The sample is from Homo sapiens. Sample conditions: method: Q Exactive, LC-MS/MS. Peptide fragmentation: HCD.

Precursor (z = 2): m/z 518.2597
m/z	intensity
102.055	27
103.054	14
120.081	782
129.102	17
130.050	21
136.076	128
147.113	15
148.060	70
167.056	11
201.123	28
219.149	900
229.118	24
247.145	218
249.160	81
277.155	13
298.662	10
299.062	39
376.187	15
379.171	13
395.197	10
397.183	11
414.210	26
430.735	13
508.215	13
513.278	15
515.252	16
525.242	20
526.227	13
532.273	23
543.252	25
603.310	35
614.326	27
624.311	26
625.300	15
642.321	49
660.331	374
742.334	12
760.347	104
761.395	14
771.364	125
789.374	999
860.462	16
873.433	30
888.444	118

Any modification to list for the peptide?
No, none to report.

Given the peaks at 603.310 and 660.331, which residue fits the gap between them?
The peaks are 57.021 apart, matching glycine (G) with residue mass 57.021.

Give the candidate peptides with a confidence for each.
FVEGAREVE - 99%

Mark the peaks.
y1 (148.060) | y4 (532.273) | y5 (603.310) | y6 (660.331) | b2 (247.145) | b3 (376.187) | b7 2+ (395.197) | y1-H2O (130.050) | y2-H2O (229.118) | y6-H2O (642.321) | a2 (219.149) | int(EGAR) (414.210) | immonium E (102.055) | immonium F (120.081)

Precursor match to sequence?
Against the calculated m/z of 518.2589, the error is +1.5 ppm.